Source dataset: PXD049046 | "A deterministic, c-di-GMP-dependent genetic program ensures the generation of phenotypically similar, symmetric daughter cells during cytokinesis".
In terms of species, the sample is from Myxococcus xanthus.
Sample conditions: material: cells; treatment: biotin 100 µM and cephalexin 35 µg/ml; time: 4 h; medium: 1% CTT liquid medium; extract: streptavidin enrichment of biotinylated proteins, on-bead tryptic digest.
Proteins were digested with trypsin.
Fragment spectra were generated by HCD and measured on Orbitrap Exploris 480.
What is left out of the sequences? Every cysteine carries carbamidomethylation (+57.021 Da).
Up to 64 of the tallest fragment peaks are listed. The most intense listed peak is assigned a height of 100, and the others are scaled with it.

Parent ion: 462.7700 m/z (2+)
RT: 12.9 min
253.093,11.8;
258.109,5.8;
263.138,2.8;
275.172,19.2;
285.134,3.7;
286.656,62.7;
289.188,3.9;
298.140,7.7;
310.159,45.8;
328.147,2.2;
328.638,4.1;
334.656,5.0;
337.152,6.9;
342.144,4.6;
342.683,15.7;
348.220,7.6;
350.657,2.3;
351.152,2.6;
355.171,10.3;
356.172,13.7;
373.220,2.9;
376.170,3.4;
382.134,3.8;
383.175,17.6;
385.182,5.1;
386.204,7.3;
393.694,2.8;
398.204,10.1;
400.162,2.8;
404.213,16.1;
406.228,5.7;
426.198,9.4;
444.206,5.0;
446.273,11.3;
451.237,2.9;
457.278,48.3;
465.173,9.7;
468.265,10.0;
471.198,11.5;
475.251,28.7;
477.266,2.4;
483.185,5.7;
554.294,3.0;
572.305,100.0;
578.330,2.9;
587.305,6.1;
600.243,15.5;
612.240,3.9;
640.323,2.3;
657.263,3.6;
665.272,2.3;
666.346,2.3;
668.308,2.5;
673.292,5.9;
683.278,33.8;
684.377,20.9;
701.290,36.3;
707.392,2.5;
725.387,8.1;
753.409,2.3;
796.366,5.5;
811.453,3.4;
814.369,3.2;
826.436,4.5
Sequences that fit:
1) LK[+226.0776]PAAAK (confidence 40%)
2) something unlisted (confidence 60%)
Measured neutral mass: 923.525 Da
Peak assignments: 289.19 y3 | 406.23 y6^2 | 451.24 b2-NH3 | 457.28 y5 | 468.27 b2 | 707.39 b5 | 811.45 y6